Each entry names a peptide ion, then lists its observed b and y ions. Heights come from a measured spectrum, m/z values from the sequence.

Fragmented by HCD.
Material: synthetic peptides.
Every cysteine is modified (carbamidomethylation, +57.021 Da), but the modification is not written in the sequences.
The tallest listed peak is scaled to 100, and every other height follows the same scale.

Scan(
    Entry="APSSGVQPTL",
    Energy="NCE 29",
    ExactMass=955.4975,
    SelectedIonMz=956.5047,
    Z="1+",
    ms2=[(132.102, 0.2, "y1"), (169.097, 2.9, "b2"), (233.150, 10.8, "y2"), (256.129, 2.3, "b3"), (330.202, 24.1, "y3"), (343.161, 2.9, "b4"), (400.183, 4.3, "b5"), (458.261, 19.4, "y4"), (499.251, 29.2, "b6"), (557.329, 0.6, "y5"), (614.351, 0.8, "y6"), (627.310, 100.0, "b7"), (701.383, 2.8, "y7"), (724.362, 3.4, "b8"), (788.415, 1.6, "y8"), (825.410, 6.2, "b9"), (885.468, 4.5, "y9")]
)

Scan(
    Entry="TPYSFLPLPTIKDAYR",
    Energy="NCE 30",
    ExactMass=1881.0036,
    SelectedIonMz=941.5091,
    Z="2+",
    ms2=[(175.119, 4.5, "y1"), (199.108, 3.1, "b2"), (338.182, 1.0, "y2"), (362.171, 5.0, "b3"), (409.219, 7.8, "y3"), (449.203, 7.0, "b4"), (482.267, 3.7, "y8^2+"), (524.246, 3.3, "y4"), (587.335, 6.1, "y10^2+"), (596.271, 10.1, "b5"), (643.877, 4.6, "y11^2+"), (652.341, 2.9, "y5"), (709.356, 15.5, "b6"), (717.411, 1.2, "y12^2+"), (760.927, 4.0, "y13^2+"), (765.425, 1.1, "y6"), (806.408, 3.5, "b7"), (842.459, 3.2, "y14^2+"), (866.473, 1.1, "y7"), (890.985, 5.6, "y15^2+"), (919.492, 9.9, "b8"), (963.526, 19.5, "y8"), (1076.610, 3.5, "y9"), (1173.663, 100.0, "y10"), (1286.747, 14.1, "y11"), (1433.815, 5.8, "y12"), (1473.799, 1.7, "b13"), (1520.847, 4.1, "y13"), (1683.911, 1.5, "y14")]
)

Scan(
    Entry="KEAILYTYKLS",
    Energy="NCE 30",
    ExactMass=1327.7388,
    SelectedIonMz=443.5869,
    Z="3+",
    ms2=[(106.050, 17.2, "y1"), (219.134, 3.5, "y2"), (255.650, 1.8, "y4^2+"), (258.145, 24.4, "b2"), (306.174, 13.3, "y5^2+"), (329.182, 12.4, "b3"), (347.229, 37.3, "y3"), (387.705, 6.8, "y6^2+"), (410.234, 1.9, "b7^2+"), (442.266, 96.1, "b4"), (510.292, 38.7, "y4"), (555.350, 100.0, "b5"), (555.813, 1.3, "b9^2+"), (611.340, 51.4, "y5"), (612.355, 14.2, "b10^2+"), (718.413, 17.1, "b6"), (774.403, 18.0, "y6"), (819.461, 1.8, "b7"), (982.524, 2.4, "b8")]
)